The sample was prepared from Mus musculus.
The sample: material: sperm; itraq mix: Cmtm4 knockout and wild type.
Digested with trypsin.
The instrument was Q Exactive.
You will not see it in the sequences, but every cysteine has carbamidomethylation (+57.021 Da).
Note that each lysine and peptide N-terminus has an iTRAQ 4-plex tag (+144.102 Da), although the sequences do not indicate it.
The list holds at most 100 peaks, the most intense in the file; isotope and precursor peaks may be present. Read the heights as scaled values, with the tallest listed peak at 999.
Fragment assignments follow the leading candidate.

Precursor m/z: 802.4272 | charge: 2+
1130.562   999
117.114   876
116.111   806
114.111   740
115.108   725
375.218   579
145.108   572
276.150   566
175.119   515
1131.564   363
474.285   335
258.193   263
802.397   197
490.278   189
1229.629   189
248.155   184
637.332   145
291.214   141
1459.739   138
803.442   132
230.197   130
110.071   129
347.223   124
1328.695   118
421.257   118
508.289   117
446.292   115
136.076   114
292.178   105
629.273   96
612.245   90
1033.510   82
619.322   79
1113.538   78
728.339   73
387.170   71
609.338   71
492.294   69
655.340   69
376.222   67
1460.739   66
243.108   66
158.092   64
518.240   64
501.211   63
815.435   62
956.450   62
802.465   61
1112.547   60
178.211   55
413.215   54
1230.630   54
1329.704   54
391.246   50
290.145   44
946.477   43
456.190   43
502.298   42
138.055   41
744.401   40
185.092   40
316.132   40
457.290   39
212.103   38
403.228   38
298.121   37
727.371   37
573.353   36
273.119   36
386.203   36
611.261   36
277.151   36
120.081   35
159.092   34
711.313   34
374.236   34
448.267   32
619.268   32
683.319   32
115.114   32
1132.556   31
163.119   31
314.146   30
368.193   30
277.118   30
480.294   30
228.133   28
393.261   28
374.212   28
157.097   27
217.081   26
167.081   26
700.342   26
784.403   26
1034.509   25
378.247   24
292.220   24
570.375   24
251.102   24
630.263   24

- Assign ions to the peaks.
  175.119 [y_1], 290.145 [y_2], 403.228 [y_3], 502.298 [y_4], 744.401 [y_6], 815.435 [y_7], 946.477 [y_8], 1033.510 [y_9], 1130.562 [y_10], 1229.629 [y_11], 1328.695 [y_12], 276.150 [b_1], 375.218 [b_2], 474.285 [b_3], 158.092 [y_1-NH3], 273.119 [y_2-NH3], 386.203 [y_3-NH3], 727.371 [y_6-NH3], 1112.547 [y_10-H2O], 1113.538 [y_10-NH3], 248.155 [a_1], 347.223 [a_2], 446.292 [a_3], 157.097 [int(PS-CO)], 167.081 [int(PS-H2O)], 185.092 [int(PS)], 228.133 [int(QV)], 243.108 [int(NQ)], 298.121 [int(PSM-H2O)], 314.146 [int(ANQ)], 316.132 [int(PSM)], 387.170 [int(PSMA)], 413.215 [int(ANQV)], 501.211 [int(PSMAN)], 629.273 [int(PSMANQ)], 145.108 [tag ion], 114.111 [tag reporter], 115.108 [tag reporter], 115.114 [tag reporter], 116.111 [tag reporter], 117.114 [tag reporter], 277.151 [b_1 iso1], 376.222 [b_2 iso1], 1034.509 [y_9 iso1], 1131.564 [y_10 iso1], 1230.630 [y_11 iso1], 1329.704 [y_12 iso1]

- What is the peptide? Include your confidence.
  MVVPSMANQVIDR
Confidence in the match: 99%

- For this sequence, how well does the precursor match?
  The calculated m/z is 802.4245, so the error is +3.4 ppm.

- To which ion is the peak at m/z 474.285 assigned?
  m/z 474.285, ion b_3, the first 3 residues (MVV), charge 1+.